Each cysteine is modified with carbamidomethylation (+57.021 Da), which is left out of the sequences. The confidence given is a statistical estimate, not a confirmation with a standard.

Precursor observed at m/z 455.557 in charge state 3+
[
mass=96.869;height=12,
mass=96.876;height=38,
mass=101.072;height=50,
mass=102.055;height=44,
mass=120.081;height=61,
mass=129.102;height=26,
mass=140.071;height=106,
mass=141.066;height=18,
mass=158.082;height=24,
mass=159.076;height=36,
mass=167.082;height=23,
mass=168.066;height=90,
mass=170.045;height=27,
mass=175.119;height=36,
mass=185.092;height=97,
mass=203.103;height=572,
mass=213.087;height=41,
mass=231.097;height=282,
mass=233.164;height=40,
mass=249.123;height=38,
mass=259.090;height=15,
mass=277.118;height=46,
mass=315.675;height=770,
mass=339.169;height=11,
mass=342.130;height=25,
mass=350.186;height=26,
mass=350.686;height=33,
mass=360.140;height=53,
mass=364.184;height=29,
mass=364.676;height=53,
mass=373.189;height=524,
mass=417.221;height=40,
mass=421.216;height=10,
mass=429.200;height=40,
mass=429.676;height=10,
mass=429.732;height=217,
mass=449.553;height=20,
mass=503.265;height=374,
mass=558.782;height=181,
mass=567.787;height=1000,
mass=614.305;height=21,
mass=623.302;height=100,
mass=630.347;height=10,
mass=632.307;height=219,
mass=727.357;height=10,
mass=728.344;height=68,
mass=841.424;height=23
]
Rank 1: TEEFLN(+0.98)GRGQGR (confidence 99%)
Bonds covered: 8 of 11
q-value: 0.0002
Residues whose order the peaks leave open: G7-R8, G9-G11
Fragment assignments:
175.119  y1 +R
417.221  y4 +GQG
630.347  y6 +GR
315.675  y6++
373.189  y7++ +N(+0.98)
429.732  y8++ +L
503.265  y9++ +F
567.787  y10++ +E
632.307  y11++ +E
231.097  b2 +TE
360.140  b3 +E
728.344  y7-NH3
364.676  y7-NH3++
841.424  y8-NH3
421.216  y8-NH3++
558.782  y10-H2O++
623.302  y11-H2O++
213.087  b2-H2O
342.130  b3-H2O
203.103  a2
449.553  precursor-H2O+++
249.123  internal-EF-CO
277.118  internal-EF
101.072  immonium Q
102.055  immonium E
120.081  immonium F

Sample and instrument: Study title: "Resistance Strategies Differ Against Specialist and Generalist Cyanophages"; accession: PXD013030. The peptides come from proteins digested with trypsin. Mass spectrometer: Q Exactive. Fragmentation method: HCD.